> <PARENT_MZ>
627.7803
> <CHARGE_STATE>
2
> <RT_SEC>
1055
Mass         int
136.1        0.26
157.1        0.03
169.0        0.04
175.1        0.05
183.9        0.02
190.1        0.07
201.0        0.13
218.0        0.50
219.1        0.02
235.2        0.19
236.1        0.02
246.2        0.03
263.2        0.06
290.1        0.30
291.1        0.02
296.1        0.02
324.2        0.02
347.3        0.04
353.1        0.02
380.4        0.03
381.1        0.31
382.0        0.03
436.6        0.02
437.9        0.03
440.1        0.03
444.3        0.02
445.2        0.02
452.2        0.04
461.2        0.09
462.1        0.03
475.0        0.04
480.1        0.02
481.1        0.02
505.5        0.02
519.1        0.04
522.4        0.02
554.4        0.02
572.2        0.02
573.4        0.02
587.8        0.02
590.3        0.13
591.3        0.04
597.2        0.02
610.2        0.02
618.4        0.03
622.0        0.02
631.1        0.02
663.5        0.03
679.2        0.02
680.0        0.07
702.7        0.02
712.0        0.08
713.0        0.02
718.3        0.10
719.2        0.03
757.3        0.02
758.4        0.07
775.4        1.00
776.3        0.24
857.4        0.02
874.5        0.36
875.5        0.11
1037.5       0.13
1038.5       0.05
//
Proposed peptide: GC[+57.0215]YVGQENTAR
Confidence in the match: 0.99
PTMs: carbamidomethylation on C2; Formula: C50H79N17O19S; Monoisotopic mass: 1253.5459 Da; Precursor error: +0.1 ppm; Intensity explained: 69%; Cleavages seen: 9 of 10; Order taken from the database: G1-C2
Peak labels:
| m/z | ion |
|---|---|
| 775.4 | y7+ |
| 218.0 | b2+ |
| 874.5 | y8+ |
| 381.1 | b3+ |
| 136.1 | imm. Y |
| 590.3 | y5+ |
| 1037.5 | y9+ |
| 201.0 | b2-NH3+ |
| 875.5 | y8+ iso1 |
| 718.3 | y6+ |
| 461.2 | y4+ |
| 190.1 | a2+ |
| 758.4 | y7-NH3+ |
| 175.1 | y1+ |
| 1038.5 | y9+ iso1 |
| 591.3 | y5+ iso1 |
| 347.3 | y3+ |
| 452.2 | a4+ |
| 246.2 | y2+ |
| 719.2 | y6+ iso1 |
| 157.1 | y1-H2O+ |
| 382.0 | b3+ iso1 |
| 437.9 | y8++ |
| 572.2 | y5-H2O+ |
| 757.3 | y7-H2O+ |
| 444.3 | y4-NH3+ |
| 353.1 | a3+ |

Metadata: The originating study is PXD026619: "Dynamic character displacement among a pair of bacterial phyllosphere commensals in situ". Species in the dataset: Rhizobium sp. Leaf68 and Sphingomonas sp. Leaf257. Digestion of the proteins employed trypsin. Mass spectrometer: Orbitrap Fusion. Fragmentation method: HCD. MS2 resolution: low (0.5 m/z tolerance).